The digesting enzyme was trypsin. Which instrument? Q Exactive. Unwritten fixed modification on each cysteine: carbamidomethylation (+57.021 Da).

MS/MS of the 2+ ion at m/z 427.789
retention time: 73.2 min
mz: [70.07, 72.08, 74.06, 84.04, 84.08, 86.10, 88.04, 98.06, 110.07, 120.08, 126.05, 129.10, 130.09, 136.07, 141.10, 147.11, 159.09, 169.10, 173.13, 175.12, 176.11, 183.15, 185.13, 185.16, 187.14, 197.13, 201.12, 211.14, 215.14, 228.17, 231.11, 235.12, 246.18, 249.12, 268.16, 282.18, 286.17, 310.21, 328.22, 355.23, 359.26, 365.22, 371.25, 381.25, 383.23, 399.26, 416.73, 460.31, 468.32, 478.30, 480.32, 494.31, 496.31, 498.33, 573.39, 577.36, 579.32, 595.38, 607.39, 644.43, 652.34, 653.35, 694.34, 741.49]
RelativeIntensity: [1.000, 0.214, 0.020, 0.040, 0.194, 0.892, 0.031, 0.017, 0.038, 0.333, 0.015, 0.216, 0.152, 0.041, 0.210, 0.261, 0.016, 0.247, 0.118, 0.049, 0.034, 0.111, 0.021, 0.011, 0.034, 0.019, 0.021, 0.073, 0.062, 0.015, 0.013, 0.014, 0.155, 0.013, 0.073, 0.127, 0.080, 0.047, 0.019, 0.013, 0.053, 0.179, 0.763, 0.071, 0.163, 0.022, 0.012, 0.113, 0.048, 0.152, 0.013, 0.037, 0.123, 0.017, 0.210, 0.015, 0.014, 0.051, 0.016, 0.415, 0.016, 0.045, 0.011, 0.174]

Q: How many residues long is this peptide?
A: Residues: 8.

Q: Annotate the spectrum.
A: 147.11 is y1, 246.18 is y2, 359.26 is y3, 460.31 is y4, 573.39 is y5, 644.43 is y6, 741.49 is y7, 371.25 is y7^2, 211.14 is b2, 282.18 is b3, 496.31 is b5, 129.10 is y1-H2O, 130.09 is y1-NH3, 228.17 is y2-H2O, 478.30 is b5-H2O, 183.15 is a2, 468.32 is a5, 141.10 is internal PA-CO, 169.10 is internal PA, 185.13 is internal AL, 187.14 is internal LT-CO, 197.13 is internal LT-H2O, 215.14 is internal LT, 268.16 is internal ALT-H2O, 286.17 is internal ALT, 310.21 is internal LTI-H2O, 328.22 is internal LTI, 383.23 is internal PALT, 399.26 is internal ALTI, 595.38 is internal PALTIV, 70.07 is imm P, 72.08 is imm V, 74.06 is imm T, 84.08 is imm K-NH3, 86.10 is imm L/I

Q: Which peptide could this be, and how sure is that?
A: LPALTIVK
Posterior probability: 0.99

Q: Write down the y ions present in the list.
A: y1, y2, y3, y4, y5, y6 and y7.

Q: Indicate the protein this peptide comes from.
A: Heat shock protein 60 (MEDL_10529, A0A8S3QF81), residues 497 to 504.

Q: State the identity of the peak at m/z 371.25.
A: m/z 371.25 represents y7^2, namely the last 7 residues (PALTIVK), charge 2+.